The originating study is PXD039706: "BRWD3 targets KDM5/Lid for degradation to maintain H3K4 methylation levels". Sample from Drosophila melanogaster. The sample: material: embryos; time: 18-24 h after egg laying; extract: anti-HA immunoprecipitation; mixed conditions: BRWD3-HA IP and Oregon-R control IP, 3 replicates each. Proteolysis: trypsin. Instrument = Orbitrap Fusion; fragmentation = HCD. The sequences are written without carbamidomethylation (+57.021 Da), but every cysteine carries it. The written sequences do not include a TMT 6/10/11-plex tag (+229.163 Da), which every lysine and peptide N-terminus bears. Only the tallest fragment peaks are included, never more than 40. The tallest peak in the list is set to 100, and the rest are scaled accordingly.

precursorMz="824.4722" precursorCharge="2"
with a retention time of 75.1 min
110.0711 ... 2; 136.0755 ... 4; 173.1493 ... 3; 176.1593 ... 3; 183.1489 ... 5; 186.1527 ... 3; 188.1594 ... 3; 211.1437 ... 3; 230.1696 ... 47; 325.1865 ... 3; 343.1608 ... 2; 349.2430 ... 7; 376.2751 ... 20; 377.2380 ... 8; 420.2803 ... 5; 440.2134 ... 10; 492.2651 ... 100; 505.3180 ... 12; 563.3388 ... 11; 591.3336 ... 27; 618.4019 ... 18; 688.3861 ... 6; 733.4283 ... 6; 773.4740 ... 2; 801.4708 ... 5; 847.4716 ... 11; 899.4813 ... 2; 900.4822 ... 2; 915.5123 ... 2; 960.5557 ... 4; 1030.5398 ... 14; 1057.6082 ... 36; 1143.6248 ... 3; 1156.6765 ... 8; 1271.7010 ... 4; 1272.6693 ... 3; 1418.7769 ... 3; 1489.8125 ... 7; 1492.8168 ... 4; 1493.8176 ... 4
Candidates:
- FDVPINDIEK, probability 0.99
PTMs: only the fixed ones; Elemental formula: C70[13C]8H124N14[15N]2O22; Precursor mass error: +0.8 ppm; Backbone bonds with an ion: 9 of 9; From protein: Small ribosomal subunit protein uS8A (RpS15Aa, P48149); Precursor neutral mass: 1646.930 Da; Order not fixed by the main ion series: none
Annotated peaks:
* 376.2751 = y1
* 505.3180 = y2
* 618.4019 = y3
* 733.4283 = y4
* 847.4716 = y5
* 960.5557 = y6
* 1057.6082 = y7
* 1156.6765 = y8
* 1271.7010 = y9
* 377.2380 = b1
* 492.2651 = b2
* 591.3336 = b3
* 688.3861 = b4
* 801.4708 = b5
* 915.5123 = b6
* 1030.5398 = b7
* 1143.6248 = b8
* 1272.6693 = b9
* 349.2430 = a1
* 563.3388 = a3
* 773.4740 = a5
* 183.1489 = internal PI-CO
* 211.1437 = internal PI
* 325.1865 = internal PIN
* 343.1608 = internal IND
* 440.2134 = internal PIND
* 230.1696 = tag ion